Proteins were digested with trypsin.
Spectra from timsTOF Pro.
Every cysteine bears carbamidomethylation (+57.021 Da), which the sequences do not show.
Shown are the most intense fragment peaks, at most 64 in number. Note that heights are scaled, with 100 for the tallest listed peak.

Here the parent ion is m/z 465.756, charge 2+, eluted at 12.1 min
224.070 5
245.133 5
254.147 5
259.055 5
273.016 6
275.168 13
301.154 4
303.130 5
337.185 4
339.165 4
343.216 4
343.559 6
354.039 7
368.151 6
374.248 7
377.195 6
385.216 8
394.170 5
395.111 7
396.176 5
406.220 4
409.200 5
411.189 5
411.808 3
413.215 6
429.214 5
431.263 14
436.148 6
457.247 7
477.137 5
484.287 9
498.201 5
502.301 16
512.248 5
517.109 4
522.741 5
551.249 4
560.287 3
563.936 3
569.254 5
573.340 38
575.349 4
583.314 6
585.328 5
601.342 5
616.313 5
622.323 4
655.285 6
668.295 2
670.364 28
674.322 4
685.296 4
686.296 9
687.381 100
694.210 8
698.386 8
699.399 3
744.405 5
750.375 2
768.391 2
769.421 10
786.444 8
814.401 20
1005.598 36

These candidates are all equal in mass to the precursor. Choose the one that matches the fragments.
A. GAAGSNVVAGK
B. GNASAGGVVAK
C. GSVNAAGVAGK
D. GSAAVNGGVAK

GSVNAAGVAGK, choice C. Series b and y, matched ions: 1 for A, 0 for B, 7 for C and 2 for D.

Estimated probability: 99%
Fragment assignments: 275.168 y3, 301.154 int. SVN, 385.216 y9-NH3^2, 429.214 b5, 431.263 y5, 457.247 precursor-NH3^2, 502.301 y6, 573.340 y7, 670.364 y8-NH3, 687.381 y8, 769.421 y9-NH3, 786.444 y9